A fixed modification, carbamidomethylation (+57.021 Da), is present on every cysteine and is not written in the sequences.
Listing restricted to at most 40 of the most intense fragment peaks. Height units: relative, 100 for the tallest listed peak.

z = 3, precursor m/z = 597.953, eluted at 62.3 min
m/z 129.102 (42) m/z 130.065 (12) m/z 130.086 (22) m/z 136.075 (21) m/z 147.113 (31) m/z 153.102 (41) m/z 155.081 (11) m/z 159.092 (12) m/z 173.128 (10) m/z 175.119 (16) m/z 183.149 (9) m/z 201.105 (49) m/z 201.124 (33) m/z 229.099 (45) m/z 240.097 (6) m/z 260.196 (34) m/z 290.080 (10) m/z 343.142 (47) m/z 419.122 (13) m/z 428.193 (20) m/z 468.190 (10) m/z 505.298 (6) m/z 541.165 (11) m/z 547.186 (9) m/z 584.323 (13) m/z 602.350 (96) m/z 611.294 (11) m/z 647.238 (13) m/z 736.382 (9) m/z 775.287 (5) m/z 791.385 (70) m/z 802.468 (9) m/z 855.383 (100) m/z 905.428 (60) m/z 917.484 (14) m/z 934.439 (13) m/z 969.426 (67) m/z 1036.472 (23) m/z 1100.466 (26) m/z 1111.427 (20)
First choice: DICEEQVN(deam)SLPGSITK as its M+1 isotope
P(correct): 0.85
Not ruled out: something unlisted [0.15]
Elemental formula: C74H123N19O30S
Theoretical neutral mass: 1789.8404 Da
Matched intensity: 27%
Cleavages seen: 7 of 15
Taxon: Homo sapiens
Explained peaks:
mz,ion
602.35,y6
129.10,y1-H2O
201.12,a2
147.11,y1
130.09,y1-NH3
917.48,y9
647.24,b5
419.12,internal-CEE
802.47,y8
505.30,y5
775.29,b6

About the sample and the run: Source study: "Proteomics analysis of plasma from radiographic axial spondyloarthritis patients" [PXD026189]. Sample from Homo sapiens. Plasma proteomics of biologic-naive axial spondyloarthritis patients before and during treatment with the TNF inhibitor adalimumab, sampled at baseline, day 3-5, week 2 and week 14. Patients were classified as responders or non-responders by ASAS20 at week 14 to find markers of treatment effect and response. Recorded for this sample: material: depleted plasma; time: baseline; treatment: none (pre-treatment); clinical group: axial spondyloarthritis, non-responder. Protein digestion was performed with trypsin. Spectra from Q Exactive HF.